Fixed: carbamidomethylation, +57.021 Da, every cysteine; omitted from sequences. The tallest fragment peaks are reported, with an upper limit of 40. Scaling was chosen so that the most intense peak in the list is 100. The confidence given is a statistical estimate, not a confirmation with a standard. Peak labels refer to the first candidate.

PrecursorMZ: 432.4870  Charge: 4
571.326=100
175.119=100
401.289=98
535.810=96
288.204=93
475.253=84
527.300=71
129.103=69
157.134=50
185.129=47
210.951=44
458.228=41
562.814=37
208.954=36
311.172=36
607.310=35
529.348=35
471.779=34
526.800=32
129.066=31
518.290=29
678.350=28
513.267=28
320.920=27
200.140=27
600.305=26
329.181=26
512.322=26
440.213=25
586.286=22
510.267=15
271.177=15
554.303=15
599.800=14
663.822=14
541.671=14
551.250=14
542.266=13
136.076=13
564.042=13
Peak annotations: 175.119 is y1 +R | 288.204 is y2 +L | 401.289 is y3 +L | 529.348 is y4 +Q | 471.779 is y7^2 +RQE | 535.810 is y8^2 +Q | 571.326 is y9^2 +A | 200.140 is b2 +KA | 329.181 is b3 +E | 458.228 is b4 +E | 586.286 is b5 +Q | 599.800 is b10^2 | 663.822 is b11^2 +Q | 271.177 is y2-NH3 | 512.322 is y4-NH3 | 526.800 is y8-H2O^2 | 527.300 is y8-NH3^2 | 562.814 is y9-NH3^2 | 311.172 is b3-H2O | 440.213 is b4-H2O
Proposed peptide: KAEEQAQRQEQLLR (confidence 99%)
Modified residues: none; Calculated monoisotopic mass: 1725.9122 Da; Precursor error: +3.9 ppm; Intensity explained: 60%; Backbone bonds with an ion: 10 of 13; From protein: RUN and FYVE domain-containing protein 4 (RUFY4, Q6ZNE9); Protein's organism: Homo sapiens; Neutral mass: 1725.919 Da; Stretches of unproven order: K1-A2, R8-E10

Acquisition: Sample origin: Homo sapiens. Enzymatic digestion was performed using trypsin. The data were collected using HCD fragmentation.